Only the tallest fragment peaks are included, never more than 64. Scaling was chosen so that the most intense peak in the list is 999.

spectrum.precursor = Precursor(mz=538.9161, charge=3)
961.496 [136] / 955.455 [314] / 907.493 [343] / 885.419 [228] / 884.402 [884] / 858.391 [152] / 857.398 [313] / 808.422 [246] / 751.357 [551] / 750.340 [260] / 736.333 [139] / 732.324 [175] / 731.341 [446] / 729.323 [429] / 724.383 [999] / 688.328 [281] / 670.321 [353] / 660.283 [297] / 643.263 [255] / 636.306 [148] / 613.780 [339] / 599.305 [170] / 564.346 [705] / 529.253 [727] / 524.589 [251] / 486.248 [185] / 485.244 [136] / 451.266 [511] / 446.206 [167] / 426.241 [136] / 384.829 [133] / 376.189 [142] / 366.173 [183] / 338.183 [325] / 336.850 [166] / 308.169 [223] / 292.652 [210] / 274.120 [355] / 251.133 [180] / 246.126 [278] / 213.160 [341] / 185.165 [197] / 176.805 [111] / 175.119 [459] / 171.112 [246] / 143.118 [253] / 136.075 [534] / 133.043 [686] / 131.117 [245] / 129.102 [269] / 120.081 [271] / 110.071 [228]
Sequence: HGK(carb)YMAC(cam)C(cam)LLYR
Reliability: 85%
Competing matches: other - 15%
Modified residues: carbamylation on K3, carbamidomethylation on C7 and carbamidomethylation on C8 | Calculated monoisotopic mass: 1613.7265 Da | Cleavages seen: 8 of 11 | Order not shown by the fragments: H1-Y4
Fragment matches: y1 (175.119), y2 (338.183), y3 (451.266), y4 (564.346), y5 (724.383), y6 (884.402), y7 (955.455), b4 (529.253), b5 (660.283), b6 (731.341), b6^2 (366.173), b5-NH3 (643.263), C(cam)L-CO internal (246.126), C(cam)L internal (274.120), imm(H) (110.071), imm(C(cam)) (133.043), imm(Y) (136.075)

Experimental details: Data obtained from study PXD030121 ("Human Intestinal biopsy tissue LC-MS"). The sample was prepared from Homo sapiens. Experimental condition: material: colon biopsy tissue; clinical group: severe ulcerative colitis; treatment: none (no infliximab history). Protease: trypsin. Instrument: Orbitrap Exploris 480 (fragmentation by HCD).